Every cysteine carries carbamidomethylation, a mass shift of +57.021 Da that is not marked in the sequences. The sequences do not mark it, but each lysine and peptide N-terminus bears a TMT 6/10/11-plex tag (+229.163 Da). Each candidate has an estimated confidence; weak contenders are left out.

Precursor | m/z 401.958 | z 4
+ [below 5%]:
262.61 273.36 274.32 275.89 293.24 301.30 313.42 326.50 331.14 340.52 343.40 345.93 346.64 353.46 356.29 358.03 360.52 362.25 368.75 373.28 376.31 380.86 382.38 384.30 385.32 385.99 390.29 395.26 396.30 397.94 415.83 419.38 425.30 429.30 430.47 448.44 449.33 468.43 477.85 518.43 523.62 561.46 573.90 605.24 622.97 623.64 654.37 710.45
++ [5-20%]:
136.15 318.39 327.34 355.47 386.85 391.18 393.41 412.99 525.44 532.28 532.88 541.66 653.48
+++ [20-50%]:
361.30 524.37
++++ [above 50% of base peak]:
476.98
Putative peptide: MYEGAYHVLHR (confidence 99%)
Chemical formula: C70[13C]4H110N19[15N]O18S
Theoretical neutral mass: 1603.8132 Da
Intensity explained: 68%
Protein match: Monoglyceride lipase (Mgll, O35678)
Organism: Mus musculus
Annotation:
412.99 → y6²⁺
448.44 → y7²⁺
476.98 → y8²⁺
361.30 → b1
653.48 → b3
327.34 → b3²⁺
710.45 → b4
391.18 → b5²⁺
318.39 → y8³⁺ or b3-H2O²⁺
524.37 → y4 or b2
532.28 → b7-H2O²⁺ or y9-H2O²⁺
541.66 → y9²⁺ or b7²⁺
136.15 → imm Y
362.25 → b1 isotope
654.37 → b3 isotope

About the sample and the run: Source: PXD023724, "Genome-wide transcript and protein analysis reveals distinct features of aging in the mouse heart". The biological source of the sample is Mus musculus. Sample conditions: strain: Diversity Outbred; material: heart; mixed in run: 10 mice of ages 6, 12 and 18 months, both sexes. The proteins had been digested by trypsin. The instrument in this experiment was Orbitrap Fusion; ions were fragmented by CID. MS2 resolution: low (0.5 m/z tolerance).